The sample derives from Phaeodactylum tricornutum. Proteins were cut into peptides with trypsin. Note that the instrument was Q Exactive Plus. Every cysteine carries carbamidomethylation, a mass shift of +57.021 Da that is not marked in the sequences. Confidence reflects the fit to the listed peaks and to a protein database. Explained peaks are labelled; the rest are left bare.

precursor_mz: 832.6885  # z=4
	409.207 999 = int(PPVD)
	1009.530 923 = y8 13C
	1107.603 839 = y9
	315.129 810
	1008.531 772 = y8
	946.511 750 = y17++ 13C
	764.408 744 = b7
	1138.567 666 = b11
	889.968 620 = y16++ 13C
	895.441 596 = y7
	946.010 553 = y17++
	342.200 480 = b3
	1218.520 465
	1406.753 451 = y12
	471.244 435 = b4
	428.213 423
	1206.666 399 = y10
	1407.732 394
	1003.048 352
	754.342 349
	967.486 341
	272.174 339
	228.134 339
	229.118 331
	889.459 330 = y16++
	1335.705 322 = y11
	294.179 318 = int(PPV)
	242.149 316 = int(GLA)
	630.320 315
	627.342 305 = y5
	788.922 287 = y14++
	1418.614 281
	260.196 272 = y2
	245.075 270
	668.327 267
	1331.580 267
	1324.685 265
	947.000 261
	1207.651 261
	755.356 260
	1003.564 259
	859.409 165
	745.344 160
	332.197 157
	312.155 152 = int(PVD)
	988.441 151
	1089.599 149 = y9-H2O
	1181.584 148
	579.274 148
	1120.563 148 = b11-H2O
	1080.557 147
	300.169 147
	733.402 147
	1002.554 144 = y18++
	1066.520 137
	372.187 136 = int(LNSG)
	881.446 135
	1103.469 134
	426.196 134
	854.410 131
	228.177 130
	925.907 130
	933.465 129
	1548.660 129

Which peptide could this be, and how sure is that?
{"IIDEPPVDSTAWLLNSGLAEVVLMHTHEIK": "almost certain, 99%"}

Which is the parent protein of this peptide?
Uncharacterized protein (PHATR_43934, B5Y4T6), residues 6 to 35.

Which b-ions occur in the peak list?
b3, b4, b7 and b11.